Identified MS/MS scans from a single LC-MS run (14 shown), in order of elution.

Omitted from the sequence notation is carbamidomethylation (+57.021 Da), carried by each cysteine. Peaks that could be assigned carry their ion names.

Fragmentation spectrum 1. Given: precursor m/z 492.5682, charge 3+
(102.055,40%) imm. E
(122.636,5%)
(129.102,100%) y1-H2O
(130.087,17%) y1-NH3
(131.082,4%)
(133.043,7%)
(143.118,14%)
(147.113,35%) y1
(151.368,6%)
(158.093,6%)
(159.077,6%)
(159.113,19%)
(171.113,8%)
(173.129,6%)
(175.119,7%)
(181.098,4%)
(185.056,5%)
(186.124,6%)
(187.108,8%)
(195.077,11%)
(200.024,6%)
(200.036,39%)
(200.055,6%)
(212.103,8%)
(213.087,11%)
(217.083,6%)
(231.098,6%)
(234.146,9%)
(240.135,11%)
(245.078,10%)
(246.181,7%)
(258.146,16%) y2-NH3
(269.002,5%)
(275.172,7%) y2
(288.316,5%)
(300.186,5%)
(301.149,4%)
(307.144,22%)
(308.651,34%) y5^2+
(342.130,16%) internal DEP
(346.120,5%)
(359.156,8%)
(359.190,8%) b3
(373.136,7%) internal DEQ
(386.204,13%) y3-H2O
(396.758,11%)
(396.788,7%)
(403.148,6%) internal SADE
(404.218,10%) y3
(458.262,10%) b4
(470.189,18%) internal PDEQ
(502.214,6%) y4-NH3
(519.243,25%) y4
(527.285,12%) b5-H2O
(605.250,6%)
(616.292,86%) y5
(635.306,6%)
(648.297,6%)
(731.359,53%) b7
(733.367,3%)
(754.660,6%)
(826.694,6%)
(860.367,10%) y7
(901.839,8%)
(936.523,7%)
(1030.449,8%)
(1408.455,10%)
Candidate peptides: {"KTEVSADEPDEQK": "99%"}
Backbone bonds with an ion: 9 of 12 | Precursor neutral mass: 1474.683 Da

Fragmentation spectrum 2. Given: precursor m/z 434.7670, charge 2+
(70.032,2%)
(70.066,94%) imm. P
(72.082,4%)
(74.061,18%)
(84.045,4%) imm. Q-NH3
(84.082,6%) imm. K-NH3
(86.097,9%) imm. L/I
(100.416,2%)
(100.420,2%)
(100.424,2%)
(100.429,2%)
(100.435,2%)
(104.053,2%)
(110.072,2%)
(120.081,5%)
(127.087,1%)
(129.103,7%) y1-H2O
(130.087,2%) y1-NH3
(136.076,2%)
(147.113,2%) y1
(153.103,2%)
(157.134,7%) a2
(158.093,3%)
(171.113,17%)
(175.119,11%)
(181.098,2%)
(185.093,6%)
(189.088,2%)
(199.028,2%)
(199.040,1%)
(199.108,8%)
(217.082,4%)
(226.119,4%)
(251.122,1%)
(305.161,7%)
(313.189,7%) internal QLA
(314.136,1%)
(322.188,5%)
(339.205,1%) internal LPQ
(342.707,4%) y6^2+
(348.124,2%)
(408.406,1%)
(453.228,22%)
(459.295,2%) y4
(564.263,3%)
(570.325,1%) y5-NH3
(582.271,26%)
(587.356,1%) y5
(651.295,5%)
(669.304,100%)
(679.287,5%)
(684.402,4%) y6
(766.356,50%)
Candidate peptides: {"ALPQLAQK": "99%"}
Backbone bonds with an ion: 4 of 7 | Precursor neutral mass: 867.519 Da
Likely interfering peptide: TPSEMFR (2+), giving 175.119 [y1], 199.108 [b2], 322.188 [y2], 453.228 [y3], 582.271 [y4], 669.304 [y5], 766.356 [y6]

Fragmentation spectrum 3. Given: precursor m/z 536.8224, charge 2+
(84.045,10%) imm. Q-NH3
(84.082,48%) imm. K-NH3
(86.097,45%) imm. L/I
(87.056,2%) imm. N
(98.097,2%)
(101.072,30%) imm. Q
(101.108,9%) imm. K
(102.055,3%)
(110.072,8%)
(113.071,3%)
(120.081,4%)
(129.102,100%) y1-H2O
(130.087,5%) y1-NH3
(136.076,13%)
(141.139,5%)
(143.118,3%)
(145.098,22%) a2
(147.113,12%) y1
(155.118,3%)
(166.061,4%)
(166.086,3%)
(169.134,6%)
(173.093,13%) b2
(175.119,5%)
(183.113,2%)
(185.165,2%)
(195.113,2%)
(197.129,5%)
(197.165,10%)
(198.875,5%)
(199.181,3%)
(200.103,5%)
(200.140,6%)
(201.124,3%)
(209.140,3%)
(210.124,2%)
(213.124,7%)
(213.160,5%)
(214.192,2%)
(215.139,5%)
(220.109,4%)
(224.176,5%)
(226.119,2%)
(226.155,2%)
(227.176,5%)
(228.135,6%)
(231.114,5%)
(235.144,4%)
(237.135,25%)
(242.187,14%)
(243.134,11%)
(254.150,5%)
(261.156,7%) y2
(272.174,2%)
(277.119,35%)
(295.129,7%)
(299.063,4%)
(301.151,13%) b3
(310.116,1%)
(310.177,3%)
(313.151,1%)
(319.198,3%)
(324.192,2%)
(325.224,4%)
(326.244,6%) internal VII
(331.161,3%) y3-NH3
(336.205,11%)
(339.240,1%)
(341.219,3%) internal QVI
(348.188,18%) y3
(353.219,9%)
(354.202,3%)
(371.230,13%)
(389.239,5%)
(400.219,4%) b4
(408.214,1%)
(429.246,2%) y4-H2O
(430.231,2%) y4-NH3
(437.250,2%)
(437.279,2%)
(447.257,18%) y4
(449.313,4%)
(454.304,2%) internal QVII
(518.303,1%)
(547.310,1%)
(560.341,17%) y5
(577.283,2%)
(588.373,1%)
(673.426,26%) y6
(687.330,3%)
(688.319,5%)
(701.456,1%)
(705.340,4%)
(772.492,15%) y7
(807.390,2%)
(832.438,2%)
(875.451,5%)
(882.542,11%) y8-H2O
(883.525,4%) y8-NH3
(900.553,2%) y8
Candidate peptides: {"TAQVIIVSNK": "99%"}
Backbone bonds with an ion: 8 of 9 | Precursor neutral mass: 1071.630 Da

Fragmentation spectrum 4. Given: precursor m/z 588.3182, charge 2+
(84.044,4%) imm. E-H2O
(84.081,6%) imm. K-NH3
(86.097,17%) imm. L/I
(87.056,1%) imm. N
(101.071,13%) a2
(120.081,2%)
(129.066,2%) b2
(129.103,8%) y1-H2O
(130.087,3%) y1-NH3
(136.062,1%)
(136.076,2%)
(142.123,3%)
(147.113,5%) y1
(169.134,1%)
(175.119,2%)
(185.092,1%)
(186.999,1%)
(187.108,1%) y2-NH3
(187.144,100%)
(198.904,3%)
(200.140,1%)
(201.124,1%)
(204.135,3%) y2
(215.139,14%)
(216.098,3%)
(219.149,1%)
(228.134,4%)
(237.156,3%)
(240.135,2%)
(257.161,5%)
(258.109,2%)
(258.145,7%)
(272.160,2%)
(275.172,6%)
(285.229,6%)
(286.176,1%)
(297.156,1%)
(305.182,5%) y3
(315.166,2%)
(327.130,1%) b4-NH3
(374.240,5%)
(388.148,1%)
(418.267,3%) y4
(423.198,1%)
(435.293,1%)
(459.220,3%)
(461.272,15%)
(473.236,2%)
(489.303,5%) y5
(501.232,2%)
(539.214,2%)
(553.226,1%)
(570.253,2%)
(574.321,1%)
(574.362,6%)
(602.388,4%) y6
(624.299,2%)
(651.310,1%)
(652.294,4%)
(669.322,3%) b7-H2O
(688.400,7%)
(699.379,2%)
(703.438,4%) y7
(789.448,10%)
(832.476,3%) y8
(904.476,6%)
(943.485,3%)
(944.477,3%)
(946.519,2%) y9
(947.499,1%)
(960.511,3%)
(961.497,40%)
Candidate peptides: {"GATNETLALTGK": "99%"}
Backbone bonds with an ion: 10 of 11 | Precursor neutral mass: 1174.622 Da

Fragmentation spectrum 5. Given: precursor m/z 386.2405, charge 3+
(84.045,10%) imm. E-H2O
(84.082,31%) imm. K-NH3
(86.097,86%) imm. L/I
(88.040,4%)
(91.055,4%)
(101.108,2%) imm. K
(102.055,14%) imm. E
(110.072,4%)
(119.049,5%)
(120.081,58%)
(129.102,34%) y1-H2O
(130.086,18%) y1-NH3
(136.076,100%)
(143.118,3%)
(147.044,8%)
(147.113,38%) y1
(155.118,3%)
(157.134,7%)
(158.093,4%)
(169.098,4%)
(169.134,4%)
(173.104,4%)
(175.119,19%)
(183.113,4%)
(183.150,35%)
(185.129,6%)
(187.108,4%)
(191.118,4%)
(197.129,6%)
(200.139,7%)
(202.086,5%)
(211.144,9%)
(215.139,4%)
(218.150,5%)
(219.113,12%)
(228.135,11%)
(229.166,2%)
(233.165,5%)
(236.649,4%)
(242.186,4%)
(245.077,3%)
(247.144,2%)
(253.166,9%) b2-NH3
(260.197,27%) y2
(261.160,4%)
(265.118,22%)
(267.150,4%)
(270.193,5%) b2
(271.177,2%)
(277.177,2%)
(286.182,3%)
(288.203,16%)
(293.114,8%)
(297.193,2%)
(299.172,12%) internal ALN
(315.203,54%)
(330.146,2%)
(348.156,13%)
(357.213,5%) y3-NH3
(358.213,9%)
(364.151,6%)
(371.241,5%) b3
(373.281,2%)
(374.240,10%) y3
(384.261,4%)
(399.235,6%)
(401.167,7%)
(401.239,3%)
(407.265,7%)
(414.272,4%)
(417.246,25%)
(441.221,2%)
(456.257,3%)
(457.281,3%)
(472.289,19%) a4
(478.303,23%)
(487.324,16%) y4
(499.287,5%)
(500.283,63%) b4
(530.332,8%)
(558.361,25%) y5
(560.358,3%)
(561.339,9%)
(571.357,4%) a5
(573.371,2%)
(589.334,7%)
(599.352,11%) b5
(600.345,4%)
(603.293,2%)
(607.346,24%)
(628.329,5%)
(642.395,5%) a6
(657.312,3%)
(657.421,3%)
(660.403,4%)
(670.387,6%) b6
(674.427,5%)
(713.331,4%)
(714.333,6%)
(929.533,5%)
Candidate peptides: {"LRTEVALNIK": "99%"}
Backbone bonds with an ion: 8 of 9 | Precursor neutral mass: 1155.700 Da
Likely interfering peptide: KIAADELELR (3+), giving 175.119 [y1], 242.186 [b2], 288.203 [y2], 384.261 [b4], 417.246 [y3], 499.287 [b5], 530.332 [y4], 628.329 [b6]

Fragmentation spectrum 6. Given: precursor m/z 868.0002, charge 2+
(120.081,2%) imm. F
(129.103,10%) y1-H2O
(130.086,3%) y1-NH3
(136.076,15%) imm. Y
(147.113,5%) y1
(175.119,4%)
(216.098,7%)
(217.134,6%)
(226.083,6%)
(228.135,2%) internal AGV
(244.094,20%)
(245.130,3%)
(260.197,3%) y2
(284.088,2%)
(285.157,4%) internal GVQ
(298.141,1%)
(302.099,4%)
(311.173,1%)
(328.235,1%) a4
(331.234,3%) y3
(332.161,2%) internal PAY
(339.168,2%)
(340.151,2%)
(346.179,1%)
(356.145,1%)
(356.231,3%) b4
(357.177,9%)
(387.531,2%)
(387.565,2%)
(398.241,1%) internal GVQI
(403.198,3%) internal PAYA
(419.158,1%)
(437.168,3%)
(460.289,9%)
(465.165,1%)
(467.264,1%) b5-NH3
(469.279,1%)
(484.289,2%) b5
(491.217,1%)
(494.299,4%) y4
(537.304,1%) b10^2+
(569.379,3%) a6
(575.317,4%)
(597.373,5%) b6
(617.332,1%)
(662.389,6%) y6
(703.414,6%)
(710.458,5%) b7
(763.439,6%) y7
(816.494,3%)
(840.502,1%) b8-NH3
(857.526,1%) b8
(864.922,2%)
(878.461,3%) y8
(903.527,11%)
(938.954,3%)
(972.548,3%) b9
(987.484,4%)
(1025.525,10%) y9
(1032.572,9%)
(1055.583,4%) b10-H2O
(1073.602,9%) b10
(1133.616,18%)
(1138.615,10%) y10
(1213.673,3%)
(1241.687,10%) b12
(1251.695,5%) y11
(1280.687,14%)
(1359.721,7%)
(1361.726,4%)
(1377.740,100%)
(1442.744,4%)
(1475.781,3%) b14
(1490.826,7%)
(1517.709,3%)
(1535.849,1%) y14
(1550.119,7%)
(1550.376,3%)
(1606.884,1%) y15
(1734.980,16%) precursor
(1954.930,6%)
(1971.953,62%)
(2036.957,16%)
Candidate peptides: {"KAGVQIIFDTPAYAIK": "90%"}
Backbone bonds with an ion: 13 of 15 | Precursor neutral mass: 1733.986 Da
Likely interfering peptide: NELPFTESLKDTIAR (2+), giving 175.119 [y1], 244.094 [b2], 357.177 [b3], 460.289 [y4], 575.317 [y5], 703.414 [y6], 816.494 [y7], 903.527 [y8], 1032.572 [y9], 1133.616 [y10], 1280.687 [y11], 1377.740 [y12], 1490.826 [y13]

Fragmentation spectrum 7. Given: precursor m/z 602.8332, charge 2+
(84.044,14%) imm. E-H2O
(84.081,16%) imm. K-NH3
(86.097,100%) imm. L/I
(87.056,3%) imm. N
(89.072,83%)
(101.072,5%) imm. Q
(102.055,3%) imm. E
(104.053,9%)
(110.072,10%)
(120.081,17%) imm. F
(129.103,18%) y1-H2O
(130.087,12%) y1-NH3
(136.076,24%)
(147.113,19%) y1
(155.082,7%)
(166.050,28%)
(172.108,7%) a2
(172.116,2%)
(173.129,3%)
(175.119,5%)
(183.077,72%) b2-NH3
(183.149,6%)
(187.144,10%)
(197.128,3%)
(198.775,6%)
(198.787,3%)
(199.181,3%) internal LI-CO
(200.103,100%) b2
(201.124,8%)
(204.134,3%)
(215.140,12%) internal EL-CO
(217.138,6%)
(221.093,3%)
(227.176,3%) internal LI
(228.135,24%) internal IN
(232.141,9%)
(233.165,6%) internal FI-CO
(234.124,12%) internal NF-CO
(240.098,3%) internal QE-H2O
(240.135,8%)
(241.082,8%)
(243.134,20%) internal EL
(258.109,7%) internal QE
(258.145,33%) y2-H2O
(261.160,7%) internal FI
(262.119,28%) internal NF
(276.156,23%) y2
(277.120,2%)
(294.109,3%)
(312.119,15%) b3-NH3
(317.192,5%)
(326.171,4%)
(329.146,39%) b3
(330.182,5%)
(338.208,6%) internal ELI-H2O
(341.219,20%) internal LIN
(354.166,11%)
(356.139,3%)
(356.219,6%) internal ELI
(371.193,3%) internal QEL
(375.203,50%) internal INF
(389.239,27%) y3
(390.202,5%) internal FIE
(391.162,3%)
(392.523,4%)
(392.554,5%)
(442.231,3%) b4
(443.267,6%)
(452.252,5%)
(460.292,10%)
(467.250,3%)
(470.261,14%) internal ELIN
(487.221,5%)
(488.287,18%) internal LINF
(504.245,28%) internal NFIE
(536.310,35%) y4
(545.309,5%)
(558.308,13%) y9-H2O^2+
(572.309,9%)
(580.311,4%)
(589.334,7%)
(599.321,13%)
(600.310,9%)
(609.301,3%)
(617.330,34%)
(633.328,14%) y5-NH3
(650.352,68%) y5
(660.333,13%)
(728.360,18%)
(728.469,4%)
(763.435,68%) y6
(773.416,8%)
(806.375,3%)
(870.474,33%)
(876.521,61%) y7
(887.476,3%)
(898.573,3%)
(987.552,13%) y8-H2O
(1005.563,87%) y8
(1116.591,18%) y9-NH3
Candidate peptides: {"AQELINFIEK": "99%"}
Backbone bonds with an ion: 8 of 9 | Precursor neutral mass: 1203.652 Da

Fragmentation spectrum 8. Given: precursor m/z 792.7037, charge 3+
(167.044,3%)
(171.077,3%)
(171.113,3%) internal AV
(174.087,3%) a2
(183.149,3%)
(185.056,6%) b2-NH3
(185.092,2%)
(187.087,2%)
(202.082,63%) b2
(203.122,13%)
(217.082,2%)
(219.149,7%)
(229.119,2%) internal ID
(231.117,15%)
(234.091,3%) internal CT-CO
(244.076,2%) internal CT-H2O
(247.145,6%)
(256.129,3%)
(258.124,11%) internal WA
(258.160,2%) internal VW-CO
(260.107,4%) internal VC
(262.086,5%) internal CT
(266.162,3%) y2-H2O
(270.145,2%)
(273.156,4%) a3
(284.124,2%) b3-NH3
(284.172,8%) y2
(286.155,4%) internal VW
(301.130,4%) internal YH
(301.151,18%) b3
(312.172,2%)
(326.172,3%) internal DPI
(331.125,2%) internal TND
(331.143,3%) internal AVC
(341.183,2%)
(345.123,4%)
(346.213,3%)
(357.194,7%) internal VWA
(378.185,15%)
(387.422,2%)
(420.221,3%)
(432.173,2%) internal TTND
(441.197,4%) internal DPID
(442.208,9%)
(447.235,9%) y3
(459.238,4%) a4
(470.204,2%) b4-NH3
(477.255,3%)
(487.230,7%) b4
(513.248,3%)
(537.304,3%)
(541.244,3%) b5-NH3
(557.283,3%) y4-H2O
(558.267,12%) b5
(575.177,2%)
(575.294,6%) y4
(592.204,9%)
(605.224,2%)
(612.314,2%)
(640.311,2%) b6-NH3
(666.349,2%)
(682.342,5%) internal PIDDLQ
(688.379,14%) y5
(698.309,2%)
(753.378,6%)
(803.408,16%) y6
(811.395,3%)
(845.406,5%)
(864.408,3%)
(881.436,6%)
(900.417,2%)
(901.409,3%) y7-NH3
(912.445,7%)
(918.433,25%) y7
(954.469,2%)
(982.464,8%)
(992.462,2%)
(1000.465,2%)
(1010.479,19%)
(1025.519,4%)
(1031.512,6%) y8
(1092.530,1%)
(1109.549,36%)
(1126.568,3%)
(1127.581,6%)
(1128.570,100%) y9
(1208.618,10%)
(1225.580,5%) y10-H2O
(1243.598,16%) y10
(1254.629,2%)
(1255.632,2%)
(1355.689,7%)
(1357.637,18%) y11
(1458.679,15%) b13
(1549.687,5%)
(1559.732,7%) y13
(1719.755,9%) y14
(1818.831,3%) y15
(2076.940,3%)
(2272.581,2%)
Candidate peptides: {"SNVWAVCTTNDPIDDLQYHK": "99%"}
Backbone bonds with an ion: 16 of 19 | Precursor neutral mass: 2375.089 Da
Likely interfering peptide: MVFVVEQSENYIK (2+), giving 231.117 [b2], 378.185 [b3], 477.255 [b4], 537.304 [y4], 666.349 [y5], 753.378 [y6], 881.436 [y7], 1010.479 [y8], 1109.549 [y9], 1208.618 [y10], 1355.689 [y11]

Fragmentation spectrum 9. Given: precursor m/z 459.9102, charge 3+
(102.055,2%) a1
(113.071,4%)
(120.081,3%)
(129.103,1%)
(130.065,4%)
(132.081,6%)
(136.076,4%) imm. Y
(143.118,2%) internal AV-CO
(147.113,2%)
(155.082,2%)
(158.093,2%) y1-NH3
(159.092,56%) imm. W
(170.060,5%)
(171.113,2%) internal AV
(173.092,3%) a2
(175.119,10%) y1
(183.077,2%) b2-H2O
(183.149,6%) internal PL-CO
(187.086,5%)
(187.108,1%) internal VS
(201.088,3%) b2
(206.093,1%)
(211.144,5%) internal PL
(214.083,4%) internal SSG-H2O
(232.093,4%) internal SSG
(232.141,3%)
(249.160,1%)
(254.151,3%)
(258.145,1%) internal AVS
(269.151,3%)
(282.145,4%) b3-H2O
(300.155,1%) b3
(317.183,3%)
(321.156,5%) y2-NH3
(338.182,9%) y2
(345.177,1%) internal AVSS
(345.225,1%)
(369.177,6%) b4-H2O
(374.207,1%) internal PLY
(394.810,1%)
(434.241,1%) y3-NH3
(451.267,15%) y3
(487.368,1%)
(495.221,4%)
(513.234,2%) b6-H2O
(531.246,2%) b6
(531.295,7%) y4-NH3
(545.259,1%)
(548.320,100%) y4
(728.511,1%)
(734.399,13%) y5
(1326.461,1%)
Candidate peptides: {"EAVSSGLWPLYR": "99%"}
Backbone bonds with an ion: 8 of 11 | Precursor neutral mass: 1376.709 Da

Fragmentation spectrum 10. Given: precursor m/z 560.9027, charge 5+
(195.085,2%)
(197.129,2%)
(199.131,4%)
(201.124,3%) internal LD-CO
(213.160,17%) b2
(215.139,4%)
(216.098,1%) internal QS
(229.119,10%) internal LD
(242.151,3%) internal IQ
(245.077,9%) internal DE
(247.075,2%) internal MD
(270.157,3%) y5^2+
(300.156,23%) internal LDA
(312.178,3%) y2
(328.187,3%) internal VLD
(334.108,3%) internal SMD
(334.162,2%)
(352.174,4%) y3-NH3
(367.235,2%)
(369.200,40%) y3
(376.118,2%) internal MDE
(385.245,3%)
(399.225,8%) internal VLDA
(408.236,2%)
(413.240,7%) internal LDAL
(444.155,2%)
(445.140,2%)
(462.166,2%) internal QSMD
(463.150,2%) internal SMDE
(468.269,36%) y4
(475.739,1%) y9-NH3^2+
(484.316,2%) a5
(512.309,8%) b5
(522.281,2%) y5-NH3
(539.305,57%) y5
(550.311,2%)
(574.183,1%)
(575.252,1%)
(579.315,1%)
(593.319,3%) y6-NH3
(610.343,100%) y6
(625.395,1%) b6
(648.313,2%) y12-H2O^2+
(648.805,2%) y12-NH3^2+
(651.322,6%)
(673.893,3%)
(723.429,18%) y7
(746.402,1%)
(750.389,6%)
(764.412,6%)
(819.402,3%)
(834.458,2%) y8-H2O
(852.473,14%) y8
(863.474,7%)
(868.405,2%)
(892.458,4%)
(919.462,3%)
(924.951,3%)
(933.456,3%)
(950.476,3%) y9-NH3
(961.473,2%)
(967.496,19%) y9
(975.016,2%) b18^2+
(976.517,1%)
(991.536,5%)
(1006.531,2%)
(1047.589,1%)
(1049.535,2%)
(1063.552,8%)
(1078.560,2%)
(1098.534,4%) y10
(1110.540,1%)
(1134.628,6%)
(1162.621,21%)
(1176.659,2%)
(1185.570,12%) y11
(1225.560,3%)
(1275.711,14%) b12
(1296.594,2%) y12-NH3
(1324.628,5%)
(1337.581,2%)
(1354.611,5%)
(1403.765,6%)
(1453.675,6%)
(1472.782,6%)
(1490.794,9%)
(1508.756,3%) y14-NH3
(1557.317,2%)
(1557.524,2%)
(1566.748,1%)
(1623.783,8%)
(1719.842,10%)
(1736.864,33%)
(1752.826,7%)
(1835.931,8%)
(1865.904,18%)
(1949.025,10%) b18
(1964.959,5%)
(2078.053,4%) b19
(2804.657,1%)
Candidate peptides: {"LVLDALVDKNHGVIQSMDEIAAVGHR": "99%"}
Backbone bonds with an ion: 14 of 25 | Precursor neutral mass: 2799.477 Da

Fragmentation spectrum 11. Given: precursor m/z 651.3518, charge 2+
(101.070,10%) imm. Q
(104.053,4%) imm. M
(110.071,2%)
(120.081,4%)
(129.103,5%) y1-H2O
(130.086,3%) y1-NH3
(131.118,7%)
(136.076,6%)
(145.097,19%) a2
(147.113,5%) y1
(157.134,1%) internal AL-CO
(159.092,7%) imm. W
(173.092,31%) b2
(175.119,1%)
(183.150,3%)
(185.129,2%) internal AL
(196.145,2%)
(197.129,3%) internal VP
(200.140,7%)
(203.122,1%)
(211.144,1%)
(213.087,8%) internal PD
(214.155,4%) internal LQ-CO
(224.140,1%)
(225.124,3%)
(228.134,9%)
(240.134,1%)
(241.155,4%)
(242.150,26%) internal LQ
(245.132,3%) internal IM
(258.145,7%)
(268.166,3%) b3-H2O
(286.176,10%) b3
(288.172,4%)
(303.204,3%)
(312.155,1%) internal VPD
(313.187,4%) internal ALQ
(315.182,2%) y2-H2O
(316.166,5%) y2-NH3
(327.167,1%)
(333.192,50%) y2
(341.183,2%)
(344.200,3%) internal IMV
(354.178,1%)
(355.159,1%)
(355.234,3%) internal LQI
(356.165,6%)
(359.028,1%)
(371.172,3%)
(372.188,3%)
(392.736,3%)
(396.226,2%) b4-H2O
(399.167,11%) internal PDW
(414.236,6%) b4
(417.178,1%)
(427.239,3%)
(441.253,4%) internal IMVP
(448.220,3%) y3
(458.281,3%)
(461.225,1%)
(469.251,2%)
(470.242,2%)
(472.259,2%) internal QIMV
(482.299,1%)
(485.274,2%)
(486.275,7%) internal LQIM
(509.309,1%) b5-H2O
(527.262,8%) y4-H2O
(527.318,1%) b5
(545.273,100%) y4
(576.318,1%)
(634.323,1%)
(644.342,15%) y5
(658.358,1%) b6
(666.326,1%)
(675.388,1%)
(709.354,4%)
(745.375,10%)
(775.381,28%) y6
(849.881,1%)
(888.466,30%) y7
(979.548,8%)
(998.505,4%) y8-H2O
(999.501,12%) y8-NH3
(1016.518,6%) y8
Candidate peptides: {"TALQIMVPDWK": "99%"}
Backbone bonds with an ion: 9 of 10 | Precursor neutral mass: 1300.689 Da

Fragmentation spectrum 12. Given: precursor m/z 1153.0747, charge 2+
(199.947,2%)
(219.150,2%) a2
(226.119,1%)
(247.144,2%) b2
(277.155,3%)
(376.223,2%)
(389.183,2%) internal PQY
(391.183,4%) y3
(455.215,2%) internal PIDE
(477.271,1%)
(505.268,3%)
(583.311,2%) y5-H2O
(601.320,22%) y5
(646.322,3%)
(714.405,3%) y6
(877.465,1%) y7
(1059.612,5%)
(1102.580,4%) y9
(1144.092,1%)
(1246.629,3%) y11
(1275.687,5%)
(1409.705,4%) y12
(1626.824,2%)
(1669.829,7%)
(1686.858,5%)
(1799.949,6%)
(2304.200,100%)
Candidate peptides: {"FVFSSSAAVYGSPQYLPIDEK": "90%"}
Backbone bonds with an ion: 8 of 20 | Precursor neutral mass: 2304.135 Da

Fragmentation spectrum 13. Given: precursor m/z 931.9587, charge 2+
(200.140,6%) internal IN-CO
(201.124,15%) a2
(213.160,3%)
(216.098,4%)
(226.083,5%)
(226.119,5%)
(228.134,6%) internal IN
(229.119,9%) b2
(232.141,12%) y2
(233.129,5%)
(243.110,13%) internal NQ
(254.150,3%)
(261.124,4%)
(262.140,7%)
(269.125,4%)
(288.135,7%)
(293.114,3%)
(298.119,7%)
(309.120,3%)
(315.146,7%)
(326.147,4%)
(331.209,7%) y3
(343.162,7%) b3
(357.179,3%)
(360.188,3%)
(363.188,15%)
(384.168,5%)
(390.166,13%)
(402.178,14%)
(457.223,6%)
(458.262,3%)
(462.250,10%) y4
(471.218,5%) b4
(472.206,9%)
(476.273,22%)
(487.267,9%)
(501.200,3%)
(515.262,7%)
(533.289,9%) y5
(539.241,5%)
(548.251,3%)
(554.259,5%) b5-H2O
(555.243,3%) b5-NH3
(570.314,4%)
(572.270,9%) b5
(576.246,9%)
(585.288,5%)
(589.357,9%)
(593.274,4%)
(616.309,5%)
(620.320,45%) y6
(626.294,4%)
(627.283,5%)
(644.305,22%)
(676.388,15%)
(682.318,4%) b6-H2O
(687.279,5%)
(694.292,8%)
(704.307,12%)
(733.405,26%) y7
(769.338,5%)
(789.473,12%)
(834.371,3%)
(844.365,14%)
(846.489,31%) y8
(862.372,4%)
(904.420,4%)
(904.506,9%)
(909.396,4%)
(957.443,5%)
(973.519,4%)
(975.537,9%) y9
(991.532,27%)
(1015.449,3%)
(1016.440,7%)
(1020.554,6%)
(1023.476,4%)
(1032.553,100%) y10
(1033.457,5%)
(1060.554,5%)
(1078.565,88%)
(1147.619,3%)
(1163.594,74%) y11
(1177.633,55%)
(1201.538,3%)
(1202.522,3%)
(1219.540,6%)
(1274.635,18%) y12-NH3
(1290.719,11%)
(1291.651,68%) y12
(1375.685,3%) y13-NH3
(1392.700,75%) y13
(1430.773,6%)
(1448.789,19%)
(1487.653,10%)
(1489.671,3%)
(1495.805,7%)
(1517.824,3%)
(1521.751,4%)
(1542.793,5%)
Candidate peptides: {"DINQTQMGELISAMVGR": "99%"}
Backbone bonds with an ion: 14 of 16 | Precursor neutral mass: 1861.903 Da
Likely interfering peptide: WTNIEPYEWQGTLVSSDLSILTDK (3+), giving 262.140 [y2], 288.135 [b2], 363.188 [y3], 402.178 [b3], 476.273 [y4], 515.262 [b4], 589.357 [y5], 644.305 [b5], 676.388 [y6], 789.473 [y7], 904.420 [b7], 904.506 [y8], 991.532 [y9], 1078.565 [y10], 1177.633 [y11], 1219.540 [b9], 1290.719 [y12], 1448.789 [y14]

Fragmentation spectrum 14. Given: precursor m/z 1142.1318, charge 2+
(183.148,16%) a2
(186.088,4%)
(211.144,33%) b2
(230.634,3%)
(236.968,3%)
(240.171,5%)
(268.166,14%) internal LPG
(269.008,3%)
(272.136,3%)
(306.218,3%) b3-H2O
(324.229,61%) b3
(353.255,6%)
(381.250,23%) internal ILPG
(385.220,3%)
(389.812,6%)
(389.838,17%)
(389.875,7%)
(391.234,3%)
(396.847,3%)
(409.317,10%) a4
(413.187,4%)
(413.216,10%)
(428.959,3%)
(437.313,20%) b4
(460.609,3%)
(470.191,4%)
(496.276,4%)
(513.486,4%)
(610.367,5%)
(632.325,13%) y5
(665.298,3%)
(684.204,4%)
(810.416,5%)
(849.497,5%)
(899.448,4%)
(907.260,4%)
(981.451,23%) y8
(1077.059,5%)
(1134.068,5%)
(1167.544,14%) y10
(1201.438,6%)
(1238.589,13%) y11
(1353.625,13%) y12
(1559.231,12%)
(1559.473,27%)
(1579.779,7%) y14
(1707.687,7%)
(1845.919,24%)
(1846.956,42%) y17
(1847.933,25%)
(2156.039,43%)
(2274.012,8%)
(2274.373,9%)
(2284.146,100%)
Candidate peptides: {"LPILPGIIIDASVAYDLENEK": "90%"}
Backbone bonds with an ion: 9 of 20 | Precursor neutral mass: 2282.249 Da

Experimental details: Sample details: organism: Treponema phagedenis; material: cell pellet. For digestion, trypsin was used. Recorded on Q Exactive.